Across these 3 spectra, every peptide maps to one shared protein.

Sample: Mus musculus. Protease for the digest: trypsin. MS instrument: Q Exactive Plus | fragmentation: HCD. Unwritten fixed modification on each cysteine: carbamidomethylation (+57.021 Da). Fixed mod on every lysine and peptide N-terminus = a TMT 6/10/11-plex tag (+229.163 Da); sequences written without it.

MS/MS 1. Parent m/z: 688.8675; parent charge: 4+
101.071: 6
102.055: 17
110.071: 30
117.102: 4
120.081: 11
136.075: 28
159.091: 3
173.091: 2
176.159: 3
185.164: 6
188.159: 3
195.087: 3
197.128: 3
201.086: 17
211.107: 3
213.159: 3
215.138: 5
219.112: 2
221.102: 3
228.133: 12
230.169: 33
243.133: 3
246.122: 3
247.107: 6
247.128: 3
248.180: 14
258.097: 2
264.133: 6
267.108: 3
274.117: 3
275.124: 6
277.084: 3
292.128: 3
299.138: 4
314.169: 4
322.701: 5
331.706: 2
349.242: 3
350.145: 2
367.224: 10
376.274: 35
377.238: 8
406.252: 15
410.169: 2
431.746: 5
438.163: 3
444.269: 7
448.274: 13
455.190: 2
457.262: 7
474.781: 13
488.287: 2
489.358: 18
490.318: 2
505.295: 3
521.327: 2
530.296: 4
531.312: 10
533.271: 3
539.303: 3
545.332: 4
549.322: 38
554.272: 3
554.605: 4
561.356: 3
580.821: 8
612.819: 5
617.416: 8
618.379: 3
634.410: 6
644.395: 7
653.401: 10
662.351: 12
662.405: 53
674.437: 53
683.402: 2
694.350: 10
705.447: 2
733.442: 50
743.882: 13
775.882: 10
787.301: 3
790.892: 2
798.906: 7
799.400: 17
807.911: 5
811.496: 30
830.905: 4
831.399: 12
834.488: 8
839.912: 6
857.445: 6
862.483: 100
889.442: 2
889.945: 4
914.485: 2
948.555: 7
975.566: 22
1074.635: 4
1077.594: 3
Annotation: y1 376.274, y2 489.358, y3 617.416, y4 674.437, y5 811.496, y5^2 406.252, y6 948.555, y6^2 474.781, y7 1077.594, y7^2 539.303, y8^2 612.819, y9^2 694.350, y10^2 775.882, y11^2 839.912, y12^2 889.442, b1 377.238, b2 448.274, b3 549.322, b4 662.405, b5 733.442, b6 862.483, b7 975.566, b8 1074.635, y7-H2O^2 530.296, y8-CH4SO^2 580.821, y9-CH4SO^2 662.351, y10-CH4SO^2 743.882, y11-CH4SO^2 807.911, y11-H2O^2 830.905, y11-NH3^2 831.399, y12-CH4SO^2 857.445, b3-H2O 531.312, b4-H2O 644.395, a1 349.242, a3 521.327, a4 634.410, a5 705.447, a6 834.488, int(AT) 173.091, int(LV-CO) 185.164, int(HG) 195.087, int(TL-H2O) 197.128, int(AE) 201.086, int(LV) 213.159, int(TL) 215.138, int(VQ) 228.133, int(EL) 243.133, int(HH-CO) 247.128, int(QY-CO) 264.133, int(EH) 267.108, int(HH) 275.124, int(M(ox)E) 277.084, int(QY) 292.128, int(LAE) 314.169, int(QYY) 455.190, immonium Q 101.071, immonium E 102.055, immonium H 110.071, immonium F 120.081, immonium Y 136.075, cleaved tag 230.169, y12^2 isotope 889.945
Sequence: FATLAELVQYYM(ox)EHHGQLK (near certain)

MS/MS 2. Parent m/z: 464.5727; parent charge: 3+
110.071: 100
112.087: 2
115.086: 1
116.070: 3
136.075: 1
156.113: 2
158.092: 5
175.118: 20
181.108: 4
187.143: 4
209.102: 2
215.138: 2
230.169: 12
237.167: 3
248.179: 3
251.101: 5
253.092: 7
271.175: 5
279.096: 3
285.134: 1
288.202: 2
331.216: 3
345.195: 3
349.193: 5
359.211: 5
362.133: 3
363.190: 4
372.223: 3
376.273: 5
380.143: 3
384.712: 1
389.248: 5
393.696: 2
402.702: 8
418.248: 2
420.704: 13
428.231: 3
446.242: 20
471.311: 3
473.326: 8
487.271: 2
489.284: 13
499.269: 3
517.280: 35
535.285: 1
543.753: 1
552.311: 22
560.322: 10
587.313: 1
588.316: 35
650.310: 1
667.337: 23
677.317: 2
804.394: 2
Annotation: y1 175.118, y2 288.202, y3 389.248, y4 552.311, y5 667.337, y6 804.394, y6^2 402.702, b1 359.211, b2 446.242, b3 517.280, b4 588.316, b5^2 363.190, b6^2 420.704, y1-NH3 158.092, y2-NH3 271.175, y3-NH3 372.223, y4-NH3 535.285, y5-NH3 650.310, y6-H2O^2 393.696, b2-H2O 428.231, b3-H2O 499.269, b8-H2O^2 543.753, a1 331.216, a2 418.248, a3 489.284, a4 560.322, int(AH-CO) 181.108, int(TL-CO) 187.143, int(AH) 209.102, int(TL) 215.138, int(DY-CO) 251.101, int(HD) 253.092, int(DY) 279.096, int(DYT-H2O) 362.133, int(DYT) 380.143, immonium H 110.071, immonium R-NH3 112.087, immonium Y 136.075, cleaved tag 230.169
Sequence: ESAAHDYTLR (near certain)

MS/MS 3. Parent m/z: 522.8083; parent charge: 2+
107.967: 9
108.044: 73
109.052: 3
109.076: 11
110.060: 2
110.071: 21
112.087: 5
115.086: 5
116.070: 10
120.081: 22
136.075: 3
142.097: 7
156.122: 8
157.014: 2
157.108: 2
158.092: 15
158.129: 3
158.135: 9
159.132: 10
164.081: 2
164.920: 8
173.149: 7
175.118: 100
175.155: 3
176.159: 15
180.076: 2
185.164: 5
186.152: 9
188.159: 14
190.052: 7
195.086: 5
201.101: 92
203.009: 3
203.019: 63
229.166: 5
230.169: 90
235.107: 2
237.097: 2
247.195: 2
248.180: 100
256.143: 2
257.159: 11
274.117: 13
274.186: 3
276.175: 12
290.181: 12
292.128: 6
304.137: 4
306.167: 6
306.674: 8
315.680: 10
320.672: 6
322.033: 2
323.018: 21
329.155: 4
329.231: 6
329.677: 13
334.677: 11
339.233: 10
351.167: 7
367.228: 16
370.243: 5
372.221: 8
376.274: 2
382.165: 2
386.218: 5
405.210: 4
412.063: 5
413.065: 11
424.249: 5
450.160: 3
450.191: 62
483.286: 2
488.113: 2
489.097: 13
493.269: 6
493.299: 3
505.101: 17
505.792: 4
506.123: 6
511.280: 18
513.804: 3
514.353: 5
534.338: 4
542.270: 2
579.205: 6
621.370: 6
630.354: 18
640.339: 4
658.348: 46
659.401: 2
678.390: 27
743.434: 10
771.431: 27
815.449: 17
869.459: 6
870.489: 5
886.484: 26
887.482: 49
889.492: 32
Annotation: y1 175.118, y2 274.186, y4 534.338, y5 621.370, y6 678.390, b1 367.228, b2 424.249, b3 511.280, b4 658.348, b4^2 329.677, b5 771.431, b5^2 386.218, y1-H2O 157.108, y1-NH3 158.092, y2-NH3 257.159, y3-NH3 370.243, b3-H2O 493.269, b4-H2O 640.339, b4-H2O^2 320.672, a1 339.233, a3 483.286, a4 630.354, a5 743.434, parent-H2O^2 513.804, int(GSF-H2O) 274.117, int(GSF) 292.128, int(GSFL) 405.210, immonium H 110.071, immonium R-NH3 112.087, immonium F 120.081, cleaved tag 230.169
Sequence: HGSFLVR (near certain)

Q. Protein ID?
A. Tyrosine-protein phosphatase non-receptor type 11 (Ptpn11, P35235).

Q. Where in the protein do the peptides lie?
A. FATLAELVQYYMEHHGQLK (71-89), HGSFLVR (132-138), ESAAHDYTLR (390-399).

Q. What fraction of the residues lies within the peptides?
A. 36 of 593 residues; coverage 6%.